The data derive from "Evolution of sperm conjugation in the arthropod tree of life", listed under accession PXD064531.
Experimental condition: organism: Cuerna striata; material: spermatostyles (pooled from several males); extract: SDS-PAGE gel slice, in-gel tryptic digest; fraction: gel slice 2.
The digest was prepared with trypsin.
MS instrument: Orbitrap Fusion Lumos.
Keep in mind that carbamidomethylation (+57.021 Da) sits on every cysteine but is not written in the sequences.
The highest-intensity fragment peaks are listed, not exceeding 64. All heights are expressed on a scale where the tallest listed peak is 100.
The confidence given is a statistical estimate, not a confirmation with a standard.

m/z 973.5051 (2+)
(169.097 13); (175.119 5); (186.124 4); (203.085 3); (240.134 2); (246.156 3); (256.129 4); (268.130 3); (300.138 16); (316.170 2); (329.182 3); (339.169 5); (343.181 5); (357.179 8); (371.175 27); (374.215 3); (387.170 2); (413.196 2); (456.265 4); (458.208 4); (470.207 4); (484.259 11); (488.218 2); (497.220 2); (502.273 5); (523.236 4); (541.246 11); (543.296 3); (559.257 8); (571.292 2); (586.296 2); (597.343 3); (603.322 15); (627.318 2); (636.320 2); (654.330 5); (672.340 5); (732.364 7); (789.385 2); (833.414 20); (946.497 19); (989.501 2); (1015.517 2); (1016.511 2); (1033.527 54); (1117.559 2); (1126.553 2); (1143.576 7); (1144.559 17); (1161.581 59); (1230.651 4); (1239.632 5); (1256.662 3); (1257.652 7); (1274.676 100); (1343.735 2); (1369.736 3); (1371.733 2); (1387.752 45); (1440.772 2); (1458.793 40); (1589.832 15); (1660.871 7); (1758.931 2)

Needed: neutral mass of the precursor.
With 1.00728 as the proton mass, (m/z − 1.00728) × 2 = 1944.996 Da.

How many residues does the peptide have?
It contains 18 residues.

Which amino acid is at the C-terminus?
R (arginine).

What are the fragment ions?
y1 +R = 175.119 | y2 +A = 246.156 | y3 +Q = 374.215 | y4 +Q = 502.273 | y5 +T = 603.322 | y6 +E = 732.364 | y7 +T = 833.414 | y8 +L = 946.497 | y9 +S = 1033.527 | y10 +Q = 1161.581 | y11 +L = 1274.676 | y12 +I = 1387.752 | y13 +A = 1458.793 | y14 +M = 1589.832 | y15 +A = 1660.871 | b4 = 357.179 | b5 +M = 488.218 | b6 +A = 559.257 | b7 +I = 672.340 | y5-NH3 = 586.296 | y9-H2O = 1015.517 | y9-NH3 = 1016.511 | y10-H2O = 1143.576 | y10-NH3 = 1144.559 | y11-H2O = 1256.662 | y11-NH3 = 1257.652 | y12-H2O = 1369.736 | y13-H2O = 1440.772 | b3-H2O = 268.130 | b4-H2O = 339.169 | b5-H2O = 470.207 | b6-H2O = 541.246 | b7-H2O = 654.330 | a4 = 329.182 | internal-PA = 169.097 | internal-AM = 203.085 | internal-SPA = 256.129 | internal-PAM = 300.138 | internal-MAI = 316.170 | internal-PAMA = 371.175 | internal-SPAM = 387.170 | internal-PAMAI = 484.259 | internal-PAMAIL = 597.343

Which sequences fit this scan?
1) TSPAMAILQSLTETQQAR (prob. 99%)

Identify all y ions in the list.
y1, y2, y3, y4, y5, y6, y7, y8, y9, y10, y11, y12, y13, y14 and y15.

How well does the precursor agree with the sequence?
That is an error of +0.9 ppm, since the calculated m/z is 973.5042.

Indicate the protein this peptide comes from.
Uncharacterized protein (g.26822, A0A1B6FZ66, Cuerna arida), residues 2 to 19.